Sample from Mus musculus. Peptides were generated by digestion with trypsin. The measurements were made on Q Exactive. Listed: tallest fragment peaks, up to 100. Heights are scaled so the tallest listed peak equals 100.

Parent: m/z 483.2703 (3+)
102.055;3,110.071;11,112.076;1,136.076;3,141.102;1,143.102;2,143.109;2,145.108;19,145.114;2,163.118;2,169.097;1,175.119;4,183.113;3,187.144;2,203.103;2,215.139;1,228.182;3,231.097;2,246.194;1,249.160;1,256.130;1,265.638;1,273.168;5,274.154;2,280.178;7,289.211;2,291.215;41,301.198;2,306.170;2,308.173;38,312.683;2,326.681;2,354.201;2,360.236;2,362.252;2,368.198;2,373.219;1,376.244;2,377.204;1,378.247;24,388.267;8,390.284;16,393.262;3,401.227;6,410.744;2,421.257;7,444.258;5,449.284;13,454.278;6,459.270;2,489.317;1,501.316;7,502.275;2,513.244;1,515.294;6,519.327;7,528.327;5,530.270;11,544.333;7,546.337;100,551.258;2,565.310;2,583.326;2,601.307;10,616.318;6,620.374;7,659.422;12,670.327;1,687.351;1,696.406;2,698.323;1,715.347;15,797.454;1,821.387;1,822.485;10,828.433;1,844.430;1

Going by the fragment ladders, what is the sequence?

Precursor record: m/z 483.2703 | charge 3+ | neutral mass 1446.789 Da.

Here is the y series, read from the C-terminus and starting from water plus a proton (19.018):
y1 291.215: +272.197 = K(+144.10)
y2 390.284: +99.069 = V
y3 519.327: +129.043 = E
y4 620.374: +101.047 = T
The gap from the last y ion to the whole peptide (MH+) is 827.42, which corresponds to a gap, left open

b series | from N-terminus | start H+ (1.007):
b1 273.168: +272.161 = Q with the terminal +144.10
b2 401.227: +128.059 = Q
b3 530.270: +129.043 = E
b4 601.307: +71.037 = A
b5 715.347: +114.040 = N
b6 828.433: +113.086 = L/I

With a calculated mass of 1446.792 Da, (+144.10)-QQEANLTEVK(+144.10) is the matched peptide. The mass differences alone cannot distinguish L from I.

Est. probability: 99%
Explained peaks: imm. E 102.055, tag ion 145.108, b1+ 273.168, y1+ 291.215, y2+ 390.284, b2+ 401.227, y3-H2O+ 501.316, a3+ 502.275, b3-NH3+ 513.244, y8-H2O++ 515.294, y3+ 519.327, b3+ 530.270, b4+ 601.307, y4+ 620.374, a5+ 687.351, b5-NH3+ 698.323, b5+ 715.347, b6+ 828.433